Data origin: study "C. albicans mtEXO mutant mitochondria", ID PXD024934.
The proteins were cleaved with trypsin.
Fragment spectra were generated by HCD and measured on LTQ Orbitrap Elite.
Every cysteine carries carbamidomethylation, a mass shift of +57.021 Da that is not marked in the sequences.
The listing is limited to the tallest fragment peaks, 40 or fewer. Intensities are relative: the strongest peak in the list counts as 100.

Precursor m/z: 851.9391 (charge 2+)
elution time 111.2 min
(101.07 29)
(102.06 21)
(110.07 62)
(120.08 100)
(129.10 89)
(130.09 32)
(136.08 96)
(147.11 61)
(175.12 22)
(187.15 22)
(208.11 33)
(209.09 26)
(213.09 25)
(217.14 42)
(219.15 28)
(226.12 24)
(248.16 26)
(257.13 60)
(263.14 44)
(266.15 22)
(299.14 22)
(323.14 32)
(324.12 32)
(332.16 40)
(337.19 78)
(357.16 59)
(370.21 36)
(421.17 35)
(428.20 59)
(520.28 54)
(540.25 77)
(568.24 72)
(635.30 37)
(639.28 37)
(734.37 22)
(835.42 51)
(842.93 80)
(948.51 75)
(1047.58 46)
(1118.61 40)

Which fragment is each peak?
147.11 = y1; 248.16 = y2; 520.28 = y5; 635.30 = y6; 734.37 = y7; 835.42 = y8; 948.51 = y9; 1047.58 = y10; 1118.61 = y11; 226.12 = b2; 129.10 = y1-18; 130.09 = y1-17; 208.11 = b2-18; 209.09 = b2-17; 323.14 = b3-18; 324.12 = b3-17; 421.17 = b4-17; 568.24 = b5-17; 639.28 = b6-17; 101.07 = a1; 842.93 = prec-18^2; 213.09 = internal PD; 120.08 = immonium F

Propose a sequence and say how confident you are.
1) QPDPFAVLTVDGSQTK (confidence 0.99)

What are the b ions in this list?
b2.

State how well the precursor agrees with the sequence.
The theoretical value, m/z 851.9360, yields a relative error of +3.7 ppm.